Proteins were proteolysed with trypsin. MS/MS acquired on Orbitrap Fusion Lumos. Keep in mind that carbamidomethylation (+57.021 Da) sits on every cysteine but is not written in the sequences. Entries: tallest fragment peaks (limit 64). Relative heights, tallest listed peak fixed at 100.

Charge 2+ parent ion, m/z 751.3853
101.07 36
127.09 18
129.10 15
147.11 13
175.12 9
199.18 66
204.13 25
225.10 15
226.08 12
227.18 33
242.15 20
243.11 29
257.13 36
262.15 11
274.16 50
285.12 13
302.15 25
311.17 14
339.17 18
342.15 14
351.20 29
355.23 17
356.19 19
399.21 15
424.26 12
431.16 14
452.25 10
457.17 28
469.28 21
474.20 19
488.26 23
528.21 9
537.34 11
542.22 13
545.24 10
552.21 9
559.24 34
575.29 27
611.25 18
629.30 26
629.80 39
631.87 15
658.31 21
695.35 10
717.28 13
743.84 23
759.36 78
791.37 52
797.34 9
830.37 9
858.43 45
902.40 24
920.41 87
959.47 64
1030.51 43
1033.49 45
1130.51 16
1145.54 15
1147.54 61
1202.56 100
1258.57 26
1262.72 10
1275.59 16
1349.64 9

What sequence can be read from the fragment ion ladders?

Precursor m/z 751.3853, charge 2+, neutral mass 1500.756 Da.

Stepping through the y ions from the C-terminus, beginning from water plus a proton (19.018):
y1 147.11: +128.09 = K
y2 204.13: +57.02 = G
y3 351.20: +147.07 = F
y4 488.26: +137.06 = H
y5 575.29: +87.03 = S
y7 791.37: +216.08 = a gap that could be D + T, or E + S
y8 920.41: +129.04 = E
y9 1033.49: +113.08 = L/I
y10 1147.54: +114.05 = N
y11 1275.59: +128.05 = Q
From the last y ion to the whole peptide (MH+): 226.17 = possibly L/I + L/I

The b ions, taken from the N-terminus, build up from a proton (1.007):
b2 227.18: +226.17 = possibly L/I + L/I
b3 355.23: +128.05 = Q
b4 469.28: +114.05 = N

The steps fix [226.17 Da]QNLE[216.08 Da]SHFGK, where a mass stands for residues that they leave open. L is written for L/I.

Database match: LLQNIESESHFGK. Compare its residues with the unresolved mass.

226.17: LL, 226.168 by calculation
216.08: SE, 216.075 by calculation
The peptide's calculated mass is 1500.757 Da.

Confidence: 99%
Assignments: [(101.07, "imm. Q"), (129.10, "y1-H2O"), (147.11, "y1"), (199.18, "a2"), (204.13, "y2"), (227.18, "b2"), (351.20, "y3"), (355.23, "b3"), (356.19, "int. LQN"), (452.25, "b4-NH3"), (469.28, "b4"), (488.26, "y4"), (575.29, "y5"), (629.30, "y11-H2O 2+"), (629.80, "y11-H2O 2+ isotope"), (791.37, "y7"), (902.40, "y8-H2O"), (920.41, "y8"), (1033.49, "y9"), (1130.51, "y10-NH3"), (1147.54, "y10"), (1258.57, "y11-NH3"), (1275.59, "y11")]